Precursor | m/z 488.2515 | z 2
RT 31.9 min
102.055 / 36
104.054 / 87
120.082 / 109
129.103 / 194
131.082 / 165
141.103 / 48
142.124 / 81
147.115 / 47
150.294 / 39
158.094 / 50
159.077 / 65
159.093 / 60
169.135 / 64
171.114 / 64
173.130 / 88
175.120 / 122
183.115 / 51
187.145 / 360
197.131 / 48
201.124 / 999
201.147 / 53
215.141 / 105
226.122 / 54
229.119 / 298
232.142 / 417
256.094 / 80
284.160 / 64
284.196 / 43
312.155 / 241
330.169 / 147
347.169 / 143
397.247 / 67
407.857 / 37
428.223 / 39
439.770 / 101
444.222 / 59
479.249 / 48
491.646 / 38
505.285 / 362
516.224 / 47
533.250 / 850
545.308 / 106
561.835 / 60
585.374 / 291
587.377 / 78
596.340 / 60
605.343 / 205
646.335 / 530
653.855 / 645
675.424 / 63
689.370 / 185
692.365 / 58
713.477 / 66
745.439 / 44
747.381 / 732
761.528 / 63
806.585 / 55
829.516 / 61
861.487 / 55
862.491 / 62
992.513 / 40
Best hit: DLTLWDGR
Certainty: confident, 99%
Calculated monoisotopic mass: 974.4821 Da; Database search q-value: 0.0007; Neutral mass: 974.488 Da
Ion assignments: {"y1": 175.120, "y2": 232.142, "y3": 347.169, "y4": 533.250, "y5": 646.335, "y6": 747.381, "b2": 229.119, "b3": 330.169, "y1-NH3": 158.094, "y4-NH3": 516.224, "b3-H2O": 312.155, "a2": 201.124, "prec-H2O++": 479.249, "LT-CO internal": 187.145, "LT-H2O internal": 197.131, "LT internal": 215.141, "imm(W)": 159.093}

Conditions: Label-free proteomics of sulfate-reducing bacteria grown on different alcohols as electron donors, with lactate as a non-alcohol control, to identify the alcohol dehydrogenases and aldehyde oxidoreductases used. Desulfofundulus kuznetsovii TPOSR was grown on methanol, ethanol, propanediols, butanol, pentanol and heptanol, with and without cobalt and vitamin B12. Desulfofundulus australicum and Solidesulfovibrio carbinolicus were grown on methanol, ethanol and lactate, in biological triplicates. Sample conditions: material: cells; genotype: wild type; treatment: electron donor: methanol; dose: 20 mM; medium: sulfate basal medium with cobalt and vitamin B12; time: mid-exponential phase. The enzyme used for digestion was trypsin. For these measurements the instrument was Orbitrap Exploris 480 and fragmentation was done by HCD.